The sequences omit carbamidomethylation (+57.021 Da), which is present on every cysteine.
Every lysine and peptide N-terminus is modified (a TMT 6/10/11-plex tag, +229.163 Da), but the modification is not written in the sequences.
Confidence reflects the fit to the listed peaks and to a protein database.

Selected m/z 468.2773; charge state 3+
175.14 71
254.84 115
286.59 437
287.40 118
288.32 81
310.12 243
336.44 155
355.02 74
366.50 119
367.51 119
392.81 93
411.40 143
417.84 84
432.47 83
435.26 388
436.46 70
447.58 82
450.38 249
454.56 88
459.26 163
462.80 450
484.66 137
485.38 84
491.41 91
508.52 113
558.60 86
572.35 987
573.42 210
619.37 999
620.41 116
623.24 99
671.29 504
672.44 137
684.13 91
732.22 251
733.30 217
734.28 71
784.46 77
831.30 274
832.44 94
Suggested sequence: FNQLVHFLR
Assignment confidence: very strong, 99%
Modifications: only the fixed ones; Theoretical neutral mass: 1401.8084 Da; Explained intensity: 63%; Bonds covered: 7 of 8; Protein: ATP-dependent RNA helicase DDX55 (DDX55, Q8NHQ9); Residues: 255-263; Organism: Homo sapiens; Measured neutral mass: 1401.810 Da
Assignments: 175.14 = y1, 435.26 = y3, 572.35 = y4, 286.59 = y4^2+, 671.29 = y5, 336.44 = y5^2+, 784.46 = y6, 392.81 = y6^2+, 491.41 = b2, 619.37 = b3, 732.22 = b4, 831.30 = b5, 484.66 = b6^2+, 558.60 = b7^2+, 573.42 = y4 isotope, 620.41 = b3 isotope, 672.44 = y5 isotope, 832.44 = b5 isotope

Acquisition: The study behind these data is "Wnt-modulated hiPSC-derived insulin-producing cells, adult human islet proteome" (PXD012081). Sample organism: Homo sapiens. Experimental condition: run type: fraction series; material: hiPSC-derived pancreatic endocrine cells and adult pancreatic islets (mixed in TMT pool); extract: basic pH reversed-phase peptide fraction. For digestion, trypsin was used. Instrument: Orbitrap Fusion; fragmentation: CID. MS2 resolution: low (0.5 m/z tolerance).